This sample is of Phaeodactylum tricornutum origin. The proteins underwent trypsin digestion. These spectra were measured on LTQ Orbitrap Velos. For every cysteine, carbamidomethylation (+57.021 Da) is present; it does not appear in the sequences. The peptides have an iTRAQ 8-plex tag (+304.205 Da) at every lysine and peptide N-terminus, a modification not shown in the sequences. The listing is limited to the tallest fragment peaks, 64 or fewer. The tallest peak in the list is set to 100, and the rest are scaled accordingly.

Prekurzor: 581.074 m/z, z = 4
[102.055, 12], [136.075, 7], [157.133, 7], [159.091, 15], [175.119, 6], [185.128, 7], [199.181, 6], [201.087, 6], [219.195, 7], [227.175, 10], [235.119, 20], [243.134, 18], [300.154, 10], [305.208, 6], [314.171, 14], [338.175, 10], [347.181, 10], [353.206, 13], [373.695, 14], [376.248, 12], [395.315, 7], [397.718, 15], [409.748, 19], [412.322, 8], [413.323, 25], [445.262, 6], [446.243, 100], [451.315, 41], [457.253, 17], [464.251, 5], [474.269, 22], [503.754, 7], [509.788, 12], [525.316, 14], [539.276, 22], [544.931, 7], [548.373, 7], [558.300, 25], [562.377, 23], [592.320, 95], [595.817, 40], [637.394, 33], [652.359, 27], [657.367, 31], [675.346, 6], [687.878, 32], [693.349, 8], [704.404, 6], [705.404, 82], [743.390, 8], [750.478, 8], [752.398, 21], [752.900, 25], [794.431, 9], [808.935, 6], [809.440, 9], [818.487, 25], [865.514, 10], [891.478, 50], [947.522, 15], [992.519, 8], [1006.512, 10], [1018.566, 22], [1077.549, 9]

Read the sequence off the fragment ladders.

The precursor at m/z 581.074, charge 4+, has a neutral mass of 2320.267 Da.

In the y series, reading runs from the C-terminus and begins at water plus a proton (19.018):
y1 175.119: +156.101 = R
y 457.253: +282.134 = residues not identified by this step
y 558.300: +101.047 = T
y 657.367: +99.067 = V
y 794.431: +137.064 = H
y 891.478: +97.047 = P
y 1006.512: +115.034 = D
y 1077.549: +71.037 = A
Beyond the last y ion, up to the whole peptide (MH+): 1243.73 = residues not identified by this step

b series | from N-terminus | start H+ (1.007):
b1 376.248: +375.241 = A with the terminal +304.21
b3 592.320: +216.072 = a gap consistent with D + T, or E + S
b4 705.404: +113.084 = L/I
b5 818.487: +113.083 = L/I
b6 947.522: +129.035 = E
b7 1018.566: +71.044 = A

The complement of y 1077.549 lies 226.17 from b 1018.566: maybe L/I + L/I

Sequence with mass gaps: A<216.072>LLEA<226.17>ADPHVT<282.134>R. Any L could be I.

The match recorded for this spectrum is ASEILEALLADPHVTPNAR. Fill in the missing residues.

216.072 = SE (calculated 216.075)
226.17 = LL (calculated 226.168)
282.134 = PNA (calculated 282.133)
Peptide mass: 2320.269 Da (calculated).

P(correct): 0.99
Fragment assignments:
102.055	E immonium
157.133	internal-AL-CO
175.119	y1
185.128	internal-AL
199.181	internal-IL-CO
201.087	internal-EA
227.175	internal-IL
235.119	internal-PH
243.134	internal-EI
300.154	internal-LAD
314.171	internal-LEA
376.248	b1
397.718	y7 2+
446.243	y8 2+
457.253	y4
503.754	y9 2+
539.276	y10 2+
558.300	y5
592.320	b3
595.817	y11 2+
652.359	y12 2+
657.367	y6
687.878	y13 2+
705.404	b4
743.390	y14-H2O 2+
752.398	y14 2+
752.900	y14 2+ 13C
794.431	y7
808.935	y15 2+
809.440	y15 2+ 13C
818.487	b5
891.478	y8
947.522	b6
1006.512	y9
1018.566	b7
1077.549	y10